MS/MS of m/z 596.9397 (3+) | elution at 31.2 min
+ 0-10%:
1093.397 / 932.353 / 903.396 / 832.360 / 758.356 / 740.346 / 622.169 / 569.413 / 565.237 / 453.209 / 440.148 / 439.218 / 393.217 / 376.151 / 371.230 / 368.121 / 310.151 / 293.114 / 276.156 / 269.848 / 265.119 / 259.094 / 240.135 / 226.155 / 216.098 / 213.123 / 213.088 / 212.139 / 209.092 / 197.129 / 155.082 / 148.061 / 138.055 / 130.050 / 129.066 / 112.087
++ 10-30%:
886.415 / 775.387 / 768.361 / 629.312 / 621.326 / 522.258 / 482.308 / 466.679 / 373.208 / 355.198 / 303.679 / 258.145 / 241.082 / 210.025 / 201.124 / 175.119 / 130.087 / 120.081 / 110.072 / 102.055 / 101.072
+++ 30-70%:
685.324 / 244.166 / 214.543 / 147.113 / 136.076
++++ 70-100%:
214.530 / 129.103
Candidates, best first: {"KLEEEEQAM(ox)YEM(ox)VK": "98%"}
Theoretical neutral mass: 1787.7958 Da | Share of listed intensity explained: 41% | Bonds covered: 9 of 13 | Protein's organism: Homo sapiens | Precursor neutral mass: 1787.797 Da | Order not shown by the fragments: K1-E3, M12-V13
Fragment matches:
* 101.07 = Imm-Q
* 102.06 = Imm-E
* 129.10 = y(1)-H2O
* 130.09 = y(1)-NH3
* 136.08 = Imm-Y
* 147.11 = y(1)
* 371.23 = b(3)
* 393.22 = y(3)
* 440.15 = internal-M(ox)YE
* 522.26 = y(4)
* 621.33 = y(5)-CH4SO
* 629.31 = b(5)
* 685.32 = y(5)
* 740.35 = b(6)-H2O
* 758.36 = b(6)
* 768.36 = y(6)-CH4SO
* 832.36 = y(6)
* 886.42 = b(7)
* 903.40 = y(7)

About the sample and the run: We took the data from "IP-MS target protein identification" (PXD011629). Experimental condition: material: SDS-PAGE gel band of immunoprecipitate; treatment: immunoprecipitation with monoclonal antibody; extract: antibody pull-down, in-gel digest. Proteins were subjected to digestion with trypsin. The fragmentation method was HCD.